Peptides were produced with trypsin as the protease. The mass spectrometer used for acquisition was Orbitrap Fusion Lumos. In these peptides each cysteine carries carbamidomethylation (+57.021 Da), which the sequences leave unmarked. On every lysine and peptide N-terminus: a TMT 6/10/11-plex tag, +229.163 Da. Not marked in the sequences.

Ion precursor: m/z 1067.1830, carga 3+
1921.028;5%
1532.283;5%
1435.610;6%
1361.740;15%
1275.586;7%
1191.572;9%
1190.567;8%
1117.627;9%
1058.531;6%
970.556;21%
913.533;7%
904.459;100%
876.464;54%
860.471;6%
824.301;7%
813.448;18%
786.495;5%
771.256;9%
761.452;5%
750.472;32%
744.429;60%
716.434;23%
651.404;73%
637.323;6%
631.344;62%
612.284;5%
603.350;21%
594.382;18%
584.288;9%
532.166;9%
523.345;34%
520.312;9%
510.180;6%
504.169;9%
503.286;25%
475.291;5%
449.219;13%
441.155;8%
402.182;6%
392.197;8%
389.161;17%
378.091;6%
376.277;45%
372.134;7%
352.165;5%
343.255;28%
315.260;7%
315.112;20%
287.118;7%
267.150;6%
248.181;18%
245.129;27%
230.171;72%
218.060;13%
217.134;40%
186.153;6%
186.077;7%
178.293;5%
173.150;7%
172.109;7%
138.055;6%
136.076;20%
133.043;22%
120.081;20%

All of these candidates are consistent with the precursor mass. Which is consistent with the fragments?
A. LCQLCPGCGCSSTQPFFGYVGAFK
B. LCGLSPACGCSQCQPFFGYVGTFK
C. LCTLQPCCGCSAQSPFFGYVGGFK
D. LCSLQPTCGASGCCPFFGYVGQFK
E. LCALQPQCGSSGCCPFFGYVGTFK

LCQLCPGCGCSSTQPFFGYVGAFK, labeled A.

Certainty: 0.99
What each peak is: 120.081 imm(F); 133.043 imm(C(cam)); 136.076 imm(Y); 217.134 internal-PF-28; 218.060 internal-GC; 230.171 tag ion; 245.129 internal-PF; 315.112 internal-CPG; 315.260 a1; 343.255 b1; 352.165 internal-FFG; 372.134 internal-PGCG; 376.277 y1; 378.091 internal-CGC; 392.197 internal-PFF; 402.182 internal-CQL; 449.219 internal-PFFG; 475.291 a2; 503.286 b2; 523.345 y2; 532.166 internal-PGCGC; 594.382 y3; 603.350 a3; 612.284 internal-PFFGY; 631.344 b3; 651.404 y4; 716.434 a4; 744.429 b4; 750.472 y5; 876.464 a5; 904.459 b5; 913.533 y6; 970.556 y7; 1058.531 b7; 1117.627 y8; 1275.586 b9; 1361.740 y10; 1435.610 b10